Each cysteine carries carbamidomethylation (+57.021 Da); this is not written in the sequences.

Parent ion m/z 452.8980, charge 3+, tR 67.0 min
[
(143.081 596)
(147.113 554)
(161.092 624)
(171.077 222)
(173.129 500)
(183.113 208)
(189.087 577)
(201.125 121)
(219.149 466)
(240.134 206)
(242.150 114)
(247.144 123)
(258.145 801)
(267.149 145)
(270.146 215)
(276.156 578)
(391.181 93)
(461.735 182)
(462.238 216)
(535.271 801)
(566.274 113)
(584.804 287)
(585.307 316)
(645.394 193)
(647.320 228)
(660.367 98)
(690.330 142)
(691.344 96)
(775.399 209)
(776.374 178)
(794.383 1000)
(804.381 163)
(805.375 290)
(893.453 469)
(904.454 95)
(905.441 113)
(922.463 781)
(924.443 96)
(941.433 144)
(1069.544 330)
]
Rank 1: STVFFDRLDEK - 0.99
Mods: none | Elemental formula: C61H93N15O20 | Mass error: +0.0 ppm | Cleavages seen: 8 of 10 | Protein match: Peptidase M13 C-terminal domain-containing protein (RvY_07001-1, A0A1D1V5R9) | Location: 373-383 | Precursor neutral mass: 1355.672 Da
Labelled peaks: 147.113 [y1 +K], 276.156 [y2 +E], 391.181 [y3 +D], 660.367 [y5 +RL], 775.399 [y6 +D], 922.463 [y7 +F], 461.735 [y7^2], 1069.544 [y8 +F], 535.271 [y8^2], 584.804 [y9^2 +V], 189.087 [b2 +ST], 258.145 [y2-H2O], 904.454 [y7-H2O], 905.441 [y7-NH3], 171.077 [b2-H2O], 270.146 [b3-H2O], 161.092 [a2], 173.129 [int TV-CO], 183.113 [int TV-H2O], 201.125 [int TV], 219.149 [int VF-CO], 247.144 [int VF], 566.274 [int FFDR], 585.307 [y9^2 iso1]

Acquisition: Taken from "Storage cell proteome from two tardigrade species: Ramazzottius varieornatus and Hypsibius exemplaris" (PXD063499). Species in the dataset: Ramazzottius varieornatus and Hypsibius exemplaris. The sample: material: storage cells; treatment: starved 48 h. Cleavage enzyme: trypsin. Spectra were recorded on Orbitrap Exploris 480 using HCD fragmentation.